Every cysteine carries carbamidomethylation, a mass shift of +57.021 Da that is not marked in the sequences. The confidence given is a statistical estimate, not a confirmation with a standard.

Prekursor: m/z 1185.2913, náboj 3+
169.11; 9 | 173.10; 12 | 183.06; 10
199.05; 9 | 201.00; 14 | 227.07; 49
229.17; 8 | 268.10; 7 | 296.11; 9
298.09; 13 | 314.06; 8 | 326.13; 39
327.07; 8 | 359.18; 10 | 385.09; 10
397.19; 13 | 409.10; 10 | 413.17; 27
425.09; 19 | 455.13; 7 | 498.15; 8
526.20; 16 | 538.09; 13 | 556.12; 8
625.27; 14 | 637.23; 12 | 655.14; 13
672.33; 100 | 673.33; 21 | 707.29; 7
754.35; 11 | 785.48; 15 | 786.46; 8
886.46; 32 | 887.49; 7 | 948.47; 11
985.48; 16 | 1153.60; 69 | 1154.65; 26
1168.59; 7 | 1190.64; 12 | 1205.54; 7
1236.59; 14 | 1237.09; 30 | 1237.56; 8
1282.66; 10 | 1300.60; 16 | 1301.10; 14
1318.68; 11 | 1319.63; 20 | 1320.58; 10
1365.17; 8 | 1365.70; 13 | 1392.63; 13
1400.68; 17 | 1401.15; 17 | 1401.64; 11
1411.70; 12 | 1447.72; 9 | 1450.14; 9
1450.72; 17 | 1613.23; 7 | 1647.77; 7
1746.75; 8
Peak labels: y3 +VLK = 359.18; y6 +PSE = 672.33; y7 +L = 785.48; y8 +T = 886.46; y9 +V = 985.48; y11 +PA = 1153.60; y12 +E = 1282.66; y13 +E = 1411.70; y17 2+ = 948.47; y23 2+ = 1237.09; y25 2+ +GA = 1300.60; y26 2+ +E = 1365.70; y27 2+ +A = 1401.15; y28 2+ +V = 1450.72; y31 2+ +PEV = 1613.23; b2 +EA = 201.00; b5 +EPE = 556.12; b6 +V = 655.14; b7 +V = 754.35; b8 2+ +A = 413.17; b14 = 1392.63; b32 2+ = 1647.77; b2-H2O = 183.06; b4-H2O = 409.10; b5-H2O = 538.09; b6-H2O = 637.23; a2 = 173.10; y6 13C = 673.33; y7 13C = 786.46; y8 13C = 887.49; y11 13C = 1154.65
Leading candidate: EAEPEVVAEGAPGRPVAELQLEEPAVTLPSEVLK, near certain, 99%
Cleavages seen: 19 of 33 | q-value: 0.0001 | Measured neutral mass: 3552.852 Da | Residues the ladder does not order: E1-A2, P4-E5, G10-A11, P12-R14, P15-A17, E18-L21, P24-A25, P29-E31, L33-K34

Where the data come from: Protein cleavage by trypsin. Fragmentation by HCD. Fragment m/z values are accurate only to about 0.5.